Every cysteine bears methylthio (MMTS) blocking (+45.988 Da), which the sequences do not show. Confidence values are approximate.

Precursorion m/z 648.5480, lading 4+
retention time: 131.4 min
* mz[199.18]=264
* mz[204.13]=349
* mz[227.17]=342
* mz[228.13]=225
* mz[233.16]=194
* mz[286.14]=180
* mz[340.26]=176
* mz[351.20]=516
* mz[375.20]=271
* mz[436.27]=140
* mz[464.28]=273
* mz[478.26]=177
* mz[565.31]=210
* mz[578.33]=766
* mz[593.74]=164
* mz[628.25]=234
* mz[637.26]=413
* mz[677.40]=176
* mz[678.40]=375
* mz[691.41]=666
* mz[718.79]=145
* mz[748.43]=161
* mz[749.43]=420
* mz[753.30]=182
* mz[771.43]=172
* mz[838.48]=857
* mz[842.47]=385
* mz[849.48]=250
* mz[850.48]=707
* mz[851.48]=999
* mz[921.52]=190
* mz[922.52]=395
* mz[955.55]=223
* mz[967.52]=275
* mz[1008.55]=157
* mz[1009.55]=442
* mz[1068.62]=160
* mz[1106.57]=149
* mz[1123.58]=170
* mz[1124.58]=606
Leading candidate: M[+15.9949]KQEQSHEGDSYSTEFINLFGK [fairly high, 90%]
Monoisotopic mass: 2590.1646 Da; Precursor error: -0.7 ppm; Share of listed intensity explained: 39%; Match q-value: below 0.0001; Protein match: Transcriptional activator of sulfur metabolism MET4 (MET4, P32389); Position in protein: 1-22; Neutral mass: 2590.163 Da
Peak identities: y2 at 204.13, y3 at 351.20, internal-FIN at 375.20, y4 at 464.28, y5 at 578.33, b10++ at 593.74, b11-H2O++ at 628.25, b11++ at 637.26, y6 at 691.41, b12++ at 718.79, b13-H2O++ at 753.30, y7 at 838.48, y8 at 967.52

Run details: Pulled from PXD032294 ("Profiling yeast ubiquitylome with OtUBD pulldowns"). Sample: Saccharomyces cerevisiae. Experimental condition: material: whole cell lysate, affinity pulldown eluate; medium: YPD; time: mid-exponential phase. Cleaved with trypsin. Recorded on Q Exactive.